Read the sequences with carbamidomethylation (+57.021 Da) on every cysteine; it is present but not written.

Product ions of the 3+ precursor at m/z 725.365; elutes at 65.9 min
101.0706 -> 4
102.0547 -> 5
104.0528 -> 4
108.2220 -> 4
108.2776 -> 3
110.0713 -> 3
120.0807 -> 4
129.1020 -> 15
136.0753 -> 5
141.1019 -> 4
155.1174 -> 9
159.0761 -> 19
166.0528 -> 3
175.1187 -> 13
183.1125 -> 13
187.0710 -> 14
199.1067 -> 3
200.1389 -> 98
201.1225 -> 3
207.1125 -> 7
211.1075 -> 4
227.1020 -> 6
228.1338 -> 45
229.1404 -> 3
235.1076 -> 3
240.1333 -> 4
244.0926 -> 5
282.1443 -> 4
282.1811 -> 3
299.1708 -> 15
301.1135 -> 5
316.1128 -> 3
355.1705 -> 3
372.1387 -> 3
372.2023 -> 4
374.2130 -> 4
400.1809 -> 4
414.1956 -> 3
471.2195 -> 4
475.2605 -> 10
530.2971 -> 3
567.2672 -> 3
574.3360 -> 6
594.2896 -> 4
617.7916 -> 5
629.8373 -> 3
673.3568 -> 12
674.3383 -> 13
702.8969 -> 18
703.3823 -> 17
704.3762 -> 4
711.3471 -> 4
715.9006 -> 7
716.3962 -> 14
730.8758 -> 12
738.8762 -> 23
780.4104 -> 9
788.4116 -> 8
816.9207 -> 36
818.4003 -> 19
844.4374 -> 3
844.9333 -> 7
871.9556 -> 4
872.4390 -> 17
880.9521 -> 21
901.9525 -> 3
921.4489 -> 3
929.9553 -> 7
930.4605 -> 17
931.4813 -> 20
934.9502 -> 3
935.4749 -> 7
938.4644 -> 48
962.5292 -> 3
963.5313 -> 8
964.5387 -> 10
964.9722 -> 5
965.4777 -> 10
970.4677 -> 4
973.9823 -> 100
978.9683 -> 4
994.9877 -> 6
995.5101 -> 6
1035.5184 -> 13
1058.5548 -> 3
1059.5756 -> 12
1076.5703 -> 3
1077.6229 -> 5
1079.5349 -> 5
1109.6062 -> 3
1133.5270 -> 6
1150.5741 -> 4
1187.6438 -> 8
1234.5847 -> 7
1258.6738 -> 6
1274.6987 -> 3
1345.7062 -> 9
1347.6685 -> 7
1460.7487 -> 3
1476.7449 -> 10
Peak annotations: 175.1187 (y1); 374.2130 (y3); 475.2605 (y4); 574.3360 (y5); 818.4003 (y7); 931.4813 (y8); 1059.5756 (y9); 530.2971 (y9²⁺); 1187.6438 (y10); 1258.6738 (y11); 629.8373 (y11²⁺); 1345.7062 (y12); 673.3568 (y12²⁺); 1476.7449 (y13); 738.8762 (y13²⁺); 788.4116 (y14²⁺); 816.9207 (y15²⁺); 880.9521 (y16²⁺); 938.4644 (y17²⁺); 973.9823 (y18²⁺); 228.1338 (b2); 299.1708 (b3); 414.1956 (b4); 872.4390 (y16-NH3²⁺); 929.9553 (y17-NH3²⁺); 964.9722 (y18-H2O²⁺); 965.4777 (y18-NH3²⁺); 211.1075 (b2-NH3); 282.1443 (b3-NH3); 200.1389 (a2); 159.0761 (internal-SA); 183.1125 (internal-VT-H2O); 201.1225 (internal-VT); 244.0926 (internal-DQ); 301.1135 (internal-DQG); 400.1809 (internal-DQGV); 101.0706 (Imm-Q); 102.0547 (Imm-E); 104.0528 (Imm-M)
Likeliest peptide: NLADQGVMSAQKLDEVTAQR
How sure: 0.99
Elemental formula: C89H152N28O33S
Share of listed intensity explained: 64%
Bonds covered: 16 of 19
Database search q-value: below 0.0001
Neutral mass: 2173.073 Da
Probably co-isolated: DAEGNEVILTGHDINTSAYR, 3+, precursor 725.68. Ions: 187.0710 (b2); 316.1128 (b3); 1133.5270 (y10); 1234.5847 (y11); 1347.6685 (y12); 1460.7487 (y13)

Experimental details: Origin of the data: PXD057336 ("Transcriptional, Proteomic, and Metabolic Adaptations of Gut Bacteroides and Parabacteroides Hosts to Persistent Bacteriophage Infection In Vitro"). Digestion enzyme: trypsin. The instrument was Orbitrap Exploris 480, and the fragmentation method was HCD.